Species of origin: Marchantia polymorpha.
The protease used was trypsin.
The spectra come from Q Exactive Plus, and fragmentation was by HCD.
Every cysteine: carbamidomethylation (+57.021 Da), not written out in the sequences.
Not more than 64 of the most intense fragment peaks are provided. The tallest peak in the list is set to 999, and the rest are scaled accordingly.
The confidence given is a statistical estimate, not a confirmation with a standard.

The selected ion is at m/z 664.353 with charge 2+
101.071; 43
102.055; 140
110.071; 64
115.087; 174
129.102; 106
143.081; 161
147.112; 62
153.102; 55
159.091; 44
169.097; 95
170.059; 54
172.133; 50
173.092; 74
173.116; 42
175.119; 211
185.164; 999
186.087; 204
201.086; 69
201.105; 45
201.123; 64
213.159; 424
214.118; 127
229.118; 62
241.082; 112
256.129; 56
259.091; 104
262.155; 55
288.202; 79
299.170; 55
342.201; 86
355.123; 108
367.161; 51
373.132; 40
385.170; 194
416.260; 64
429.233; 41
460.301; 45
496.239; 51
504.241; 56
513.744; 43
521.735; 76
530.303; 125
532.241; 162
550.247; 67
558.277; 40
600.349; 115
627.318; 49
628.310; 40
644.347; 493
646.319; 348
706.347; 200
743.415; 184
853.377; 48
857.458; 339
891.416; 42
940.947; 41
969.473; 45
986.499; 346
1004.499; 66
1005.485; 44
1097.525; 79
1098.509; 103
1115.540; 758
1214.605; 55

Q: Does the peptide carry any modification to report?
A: No modification to report.

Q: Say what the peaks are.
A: y1 +R at 175.119 | y2 +L at 288.202 | y3 +Q at 416.260 | y4 +N at 530.303 | y5 +N at 644.347 | y6 +V at 743.415 | y7 +N at 857.458 | y7++ at 429.233 | y8 +E at 986.499 | y9 +E at 1115.540 | y9++ at 558.277 | y10 +V at 1214.605 | b2 +LV at 213.159 | b3 +E at 342.201 | y5-NH3 at 627.318 | y8-NH3 at 969.473 | y9-H2O at 1097.525 | y9-NH3 at 1098.509 | a2 at 185.164 | VE-CO internal at 201.123 | NV internal at 214.118 | VE internal at 229.118 | EE-H2O internal at 241.082 | EE internal at 259.091 | EEN-H2O internal at 355.123 | EEN internal at 373.132 | imm(Q) at 101.071 | imm(E) at 102.055

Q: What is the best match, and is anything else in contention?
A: LVEENVNNQLR
Match probability: 0.99
Other contenders: none found

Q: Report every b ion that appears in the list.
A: b2 and b3.

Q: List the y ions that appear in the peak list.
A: y1, y2, y3, y4, y5, y6, y7, y8, y9 and y10.

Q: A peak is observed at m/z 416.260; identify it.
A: mz=416.260; ion=y3; description=the last 3 residues (QLR), charge 1+